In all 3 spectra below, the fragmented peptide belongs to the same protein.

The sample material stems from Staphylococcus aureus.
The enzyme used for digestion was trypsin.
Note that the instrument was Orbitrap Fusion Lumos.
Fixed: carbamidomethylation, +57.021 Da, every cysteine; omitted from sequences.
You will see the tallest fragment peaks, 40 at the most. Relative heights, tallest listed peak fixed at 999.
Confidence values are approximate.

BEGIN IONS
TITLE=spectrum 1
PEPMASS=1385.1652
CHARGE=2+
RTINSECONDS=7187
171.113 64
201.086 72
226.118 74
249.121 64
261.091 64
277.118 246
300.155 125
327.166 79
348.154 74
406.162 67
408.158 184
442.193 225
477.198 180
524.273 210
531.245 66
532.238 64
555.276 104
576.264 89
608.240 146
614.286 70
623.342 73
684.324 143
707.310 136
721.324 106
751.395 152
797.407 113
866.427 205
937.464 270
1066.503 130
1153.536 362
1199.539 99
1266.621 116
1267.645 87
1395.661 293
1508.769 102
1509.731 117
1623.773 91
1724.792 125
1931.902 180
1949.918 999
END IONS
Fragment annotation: 1949.92 y17, 1153.54 y10, 1395.66 y12, 937.46 y8, 277.12 internal EF, 442.19 internal PQTD, 524.27 y4, 866.43 y7, 408.16 internal FEM, 1931.90 y17-H2O, 477.20 internal AEFE, 751.40 y6, 684.32 internal PQTDIE, 707.31 b6, 1066.50 y9, 1724.79 y15, 300.16 b3, 1266.62 y11, 555.28 internal PQTDI, 1508.77 y13, 1623.77 y14, 576.26 b5, 327.17 internal PQT, 348.15 internal AEF, 226.12 internal PQ, 623.34 y5, 201.09 internal AE, 406.16 internal EFE, 249.12 internal TF, 171.11 b2, 261.09 internal EM
Proposed peptide: VAEFEMLPQTDIELSEADQVTFEK 99%

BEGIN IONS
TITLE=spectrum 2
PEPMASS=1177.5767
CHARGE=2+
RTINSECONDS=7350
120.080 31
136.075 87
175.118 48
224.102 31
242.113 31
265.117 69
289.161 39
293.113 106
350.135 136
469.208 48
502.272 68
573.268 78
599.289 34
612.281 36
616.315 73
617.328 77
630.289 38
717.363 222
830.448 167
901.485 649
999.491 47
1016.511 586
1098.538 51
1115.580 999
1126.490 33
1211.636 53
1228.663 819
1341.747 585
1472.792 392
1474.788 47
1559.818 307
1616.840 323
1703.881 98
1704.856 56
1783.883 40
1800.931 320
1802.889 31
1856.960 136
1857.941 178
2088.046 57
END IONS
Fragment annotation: 1115.58 y10, 1228.66 y11, 901.49 y8, 1016.51 y9, 1341.75 y12, 1472.79 y13, 1616.84 y15, 1800.93 y17, 1559.82 y14, 717.36 y6, 1857.94 y18, 830.45 y7, 350.14 b3, 293.11 b2, 1703.88 y16, 136.08 immonium Y, 573.27 internal PSGSML, 616.32 y5, 265.12 a2, 502.27 y4, 1211.64 y11-NH3, 175.12 y1, 999.49 y9-NH3, 289.16 y2, 599.29 y5-NH3, 1126.49 b11, 242.11 internal GPS, 120.08 immonium F, 224.10 internal GPS-H2O
Proposed peptide: YEGFGPSGSMLIVDALTNNVNR 99%

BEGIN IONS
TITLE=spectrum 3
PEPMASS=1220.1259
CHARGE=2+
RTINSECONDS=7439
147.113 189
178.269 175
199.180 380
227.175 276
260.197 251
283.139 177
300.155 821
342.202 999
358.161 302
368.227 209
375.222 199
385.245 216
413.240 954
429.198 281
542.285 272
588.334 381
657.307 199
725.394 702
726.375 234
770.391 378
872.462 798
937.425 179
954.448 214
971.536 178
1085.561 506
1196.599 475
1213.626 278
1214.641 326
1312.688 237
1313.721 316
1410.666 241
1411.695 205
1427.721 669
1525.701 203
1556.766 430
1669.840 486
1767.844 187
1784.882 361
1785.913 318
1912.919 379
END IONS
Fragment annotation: 342.20 b3, 413.24 b4, 300.16 internal IDA, 872.46 y7, 725.39 y6, 1427.72 y12, 1085.56 y9, 1669.84 y14, 1196.60 y10-NH3, 1556.77 y13, 588.33 y5, 199.18 a2, 770.39 b7, 1784.88 y15, 358.16 internal LED, 429.20 internal DALE, 1213.63 y10, 227.18 b2, 260.20 y2, 1312.69 y11, 385.25 a4, 375.22 y3, 147.11 y1, 1767.84 y15-NH3, 971.54 y8
Proposed peptide: LIDALEDLEDVQNVFHNVDLK 99%

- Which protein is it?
  Probable transcriptional regulatory protein SAV0669 (SAV0669, P67181).

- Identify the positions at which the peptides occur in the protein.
  YEGFGPSGSMLIVDALTNNVNR (84-105), VAEFEMLPQTDIELSEADQVTFEK (194-217), LIDALEDLEDVQNVFHNVDLK (218-238).

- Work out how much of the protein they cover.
  The coverage comes to 67 of 238 residues, or 28%.